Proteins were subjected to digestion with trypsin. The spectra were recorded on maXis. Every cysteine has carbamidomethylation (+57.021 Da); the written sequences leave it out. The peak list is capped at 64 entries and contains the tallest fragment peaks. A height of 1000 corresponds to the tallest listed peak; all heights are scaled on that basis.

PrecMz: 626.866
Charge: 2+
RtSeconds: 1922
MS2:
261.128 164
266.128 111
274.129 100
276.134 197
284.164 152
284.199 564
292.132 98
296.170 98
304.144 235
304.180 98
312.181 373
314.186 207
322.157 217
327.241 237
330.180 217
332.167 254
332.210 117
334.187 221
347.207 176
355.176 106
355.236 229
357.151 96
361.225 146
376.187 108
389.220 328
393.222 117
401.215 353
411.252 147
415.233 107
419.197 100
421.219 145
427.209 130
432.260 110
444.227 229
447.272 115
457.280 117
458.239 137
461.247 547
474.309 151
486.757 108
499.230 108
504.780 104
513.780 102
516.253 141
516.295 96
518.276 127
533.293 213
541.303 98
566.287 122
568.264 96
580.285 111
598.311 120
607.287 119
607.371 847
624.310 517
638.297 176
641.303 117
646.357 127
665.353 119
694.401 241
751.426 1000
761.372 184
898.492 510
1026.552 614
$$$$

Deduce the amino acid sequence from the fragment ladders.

The precursor's neutral mass is 1251.717 Da, given m/z 626.866 and charge 2+.

The y series goes from the C-terminus, and its starting value is water plus a proton (19.018):
y2 312.181: +293.163 = a gap, perhaps H + R
y3 411.252: +99.071 = V
y5 607.371: +196.119 = a gap, perhaps P + V
y6 694.401: +87.030 = S
y7 751.426: +57.025 = G
y8 898.492: +147.066 = F
y ion 1026.552: +128.060 = a gap, perhaps Q, or A + G
How far from the last y ion to MH+? 226.17 = tentatively L/I + L/I

For the b series, read from the N-terminus and start from a proton (1.007):
b ion 284.199: +283.192 = an unresolved gap
b ion 355.236: +71.037 = A
b ion 646.357: +291.121 = a gap, perhaps Q + Y

The complement of y 1026.552 lies 57.02 from b 284.199: G

That gives [226.17]GAFGS[196.119]V[293.163]; these steps do not settle the rest.

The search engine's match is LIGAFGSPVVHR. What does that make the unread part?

226.17: LI, 226.168 by calculation
196.119: PV, 196.121 by calculation
293.163: HR, 293.160 by calculation
Whole peptide: calculated 1251.709 Da, measured 1251.717.

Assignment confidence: confident, 99%
Peak identities: internal GAF (276.134); internal SPV (284.164); b3 (284.199); internal FGS (292.132); y2 (312.181); a4 (327.241); b4 (355.236); internal IGAF (389.220); y3 (411.252); y10-H2O^2 (504.780); y10^2 (513.780); y5 (607.371); b7 (646.357); y6 (694.401); y7 (751.426); y8 (898.492); y10 (1026.552)